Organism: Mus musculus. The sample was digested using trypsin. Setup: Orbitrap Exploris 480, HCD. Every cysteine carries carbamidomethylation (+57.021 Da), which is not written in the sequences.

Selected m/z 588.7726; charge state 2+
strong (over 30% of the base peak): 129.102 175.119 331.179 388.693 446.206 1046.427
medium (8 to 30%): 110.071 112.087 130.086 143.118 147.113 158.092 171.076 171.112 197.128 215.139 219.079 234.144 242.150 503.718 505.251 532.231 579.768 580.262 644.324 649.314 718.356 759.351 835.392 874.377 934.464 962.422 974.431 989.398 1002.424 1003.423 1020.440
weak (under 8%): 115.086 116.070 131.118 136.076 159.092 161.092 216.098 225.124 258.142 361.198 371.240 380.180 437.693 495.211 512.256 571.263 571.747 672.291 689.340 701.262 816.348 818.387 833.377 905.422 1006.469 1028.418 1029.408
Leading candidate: IGDDDRGSWR
Confidence: confident, 99%
Other contenders: n/a
Chemical formula: C48H73N17O18
Error: -1.1 ppm
Explained intensity: 63%
Taxon: Mus musculus
Precursor neutral mass: 1175.531 Da
Residues the ladder does not order: G7-S8
Explained peaks: 112.09 = imm. R-NH3, 143.12 = a2, 158.09 = y1-NH3, 159.09 = imm. W, 171.11 = b2, 175.12 = y1, 258.14 = a3, 331.18 = y5^2, 361.20 = y2, 380.18 = y6-NH3^2, 388.69 = y6^2, 437.69 = y7-NH3^2, 446.21 = y7^2, 495.21 = y8-NH3^2, 503.72 = y8^2, 505.25 = y4, 532.23 = y9^2, 579.77 = precursor-H2O^2, 580.26 = precursor-NH3^2, 644.32 = y5-NH3, 672.29 = b6, 759.35 = y6-NH3, 816.35 = b8, 874.38 = y7-NH3, 974.43 = a9, 989.40 = y8-NH3, 1002.42 = b9, 1046.43 = y9-NH3